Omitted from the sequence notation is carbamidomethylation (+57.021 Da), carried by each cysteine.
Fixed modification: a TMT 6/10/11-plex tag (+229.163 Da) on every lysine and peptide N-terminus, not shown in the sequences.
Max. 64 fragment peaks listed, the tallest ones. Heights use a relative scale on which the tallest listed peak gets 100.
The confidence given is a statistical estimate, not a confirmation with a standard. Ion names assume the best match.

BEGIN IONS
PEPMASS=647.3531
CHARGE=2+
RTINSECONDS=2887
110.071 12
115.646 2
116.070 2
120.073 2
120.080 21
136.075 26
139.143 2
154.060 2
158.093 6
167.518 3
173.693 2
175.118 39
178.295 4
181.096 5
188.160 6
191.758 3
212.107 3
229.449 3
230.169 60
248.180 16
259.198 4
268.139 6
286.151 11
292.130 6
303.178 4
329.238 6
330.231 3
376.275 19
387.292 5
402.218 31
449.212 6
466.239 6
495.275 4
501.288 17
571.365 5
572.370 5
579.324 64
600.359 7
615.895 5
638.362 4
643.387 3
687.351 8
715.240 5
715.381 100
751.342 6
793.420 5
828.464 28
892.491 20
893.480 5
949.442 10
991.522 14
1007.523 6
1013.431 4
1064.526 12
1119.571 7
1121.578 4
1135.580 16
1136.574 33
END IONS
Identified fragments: y1+ at 175.118, y2+ at 303.178, y3+ at 466.239, y4+ at 579.324, y6+ at 793.420, y7+ at 892.491, y8+ at 1007.523, b2+ at 402.218, b3+ at 501.288, b4+ at 600.359, b5+ at 715.381, b6+ at 828.464, b7+ at 991.522, b8+ at 1119.571, y1-NH3+ at 158.093, y2-NH3+ at 286.151, y3-NH3+ at 449.212, a1+ at 259.198, internal-YQ at 292.130, immonium Y at 136.075, tag ion at 230.169
Proposed peptide: GDVVDIYQR
Posterior probability: 0.99
PTMs: only the fixed ones
Monoisotopic mass: 1292.6928 Da
Precursor mass error: -0.9 ppm
Explained intensity: 64%
Cleavages seen: 8 of 8
Organism: Mus musculus
Precursor neutral mass: 1292.692 Da
Stretches of unproven order: none

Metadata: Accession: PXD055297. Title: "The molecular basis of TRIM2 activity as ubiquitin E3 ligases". The study covers Homo sapiens and Mus musculus. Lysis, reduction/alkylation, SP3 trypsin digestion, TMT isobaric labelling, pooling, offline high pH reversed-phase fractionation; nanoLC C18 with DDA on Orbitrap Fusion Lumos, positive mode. Conditions of this sample: method: TMT isobaric labelling, high pH reversed-phase fractionation, nanoLC-MS/MS DDA; fraction: fraction 7. Protease for the digest: trypsin. Fragmentation | HCD.